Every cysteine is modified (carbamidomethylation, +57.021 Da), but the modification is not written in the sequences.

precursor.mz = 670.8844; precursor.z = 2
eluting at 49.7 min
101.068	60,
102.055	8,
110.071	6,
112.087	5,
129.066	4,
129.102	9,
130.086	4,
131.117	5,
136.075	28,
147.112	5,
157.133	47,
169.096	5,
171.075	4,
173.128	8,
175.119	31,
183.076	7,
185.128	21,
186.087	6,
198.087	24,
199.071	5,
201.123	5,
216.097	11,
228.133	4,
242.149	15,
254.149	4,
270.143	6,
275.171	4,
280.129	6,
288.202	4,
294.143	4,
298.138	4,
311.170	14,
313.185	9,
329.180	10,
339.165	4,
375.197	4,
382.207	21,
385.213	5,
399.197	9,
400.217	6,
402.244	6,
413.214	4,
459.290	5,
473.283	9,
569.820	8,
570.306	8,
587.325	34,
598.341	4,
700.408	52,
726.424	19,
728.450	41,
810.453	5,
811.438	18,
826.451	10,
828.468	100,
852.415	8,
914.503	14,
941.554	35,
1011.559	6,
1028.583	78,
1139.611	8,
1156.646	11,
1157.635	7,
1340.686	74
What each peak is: 175.12 -> y1 +R, 288.20 -> y2 +I, 402.24 -> y3 +N, 473.28 -> y4 +A, 587.33 -> y5 +N, 700.41 -> y6 +L, 828.47 -> y7 +Q, 941.55 -> y8 +I, 1028.58 -> y9 +S, 1156.65 -> y10 +Q, 185.13 -> b2 +AL, 313.19 -> b3 +Q, 400.22 -> b4 +S, 570.31 -> y5-NH3, 811.44 -> y7-NH3, 1011.56 -> y9-NH3, 1139.61 -> y10-NH3, 569.82 -> y10-H2O^2+, 382.21 -> b4-H2O, 157.13 -> a2, 173.13 -> int. SI-CO, 186.09 -> int. NA, 198.09 -> int. QS-H2O, 201.12 -> int. SI, 216.10 -> int. QS, 228.13 -> int. LN, 242.15 -> int. LQ, 311.17 -> int. LQS-H2O, 329.18 -> int. LQS, 413.21 -> int. LNAN, 112.09 -> immonium R-NH3
Sequence: ALQSIQLNANIR - confident
Formula: C57H101N19O18
Explained intensity: 62%
Cleavages seen: 10 of 11
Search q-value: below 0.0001

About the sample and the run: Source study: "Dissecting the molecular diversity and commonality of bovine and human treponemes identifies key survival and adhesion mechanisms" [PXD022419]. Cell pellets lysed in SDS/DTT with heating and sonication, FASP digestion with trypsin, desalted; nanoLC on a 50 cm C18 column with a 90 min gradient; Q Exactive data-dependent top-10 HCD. The peptides come from proteins digested with trypsin. Mass spectrometer used: Q Exactive.